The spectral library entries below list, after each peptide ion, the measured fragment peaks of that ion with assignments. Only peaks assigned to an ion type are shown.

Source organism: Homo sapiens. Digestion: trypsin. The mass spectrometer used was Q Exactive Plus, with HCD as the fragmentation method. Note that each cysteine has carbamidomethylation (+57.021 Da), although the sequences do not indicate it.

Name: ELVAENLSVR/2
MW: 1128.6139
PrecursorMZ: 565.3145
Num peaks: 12
158.0925 12 y1-NH3
175.1195 69 y1
215.1395 100 a2
225.1230 15 b2-H2O
243.1340 60 b2
274.1873 9 y2
324.1927 18 b3-H2O
361.2207 17 y3
588.3486 30 y5
717.3914 32 y6
788.4280 71 y7
887.4965 36 y8
Reliability: very high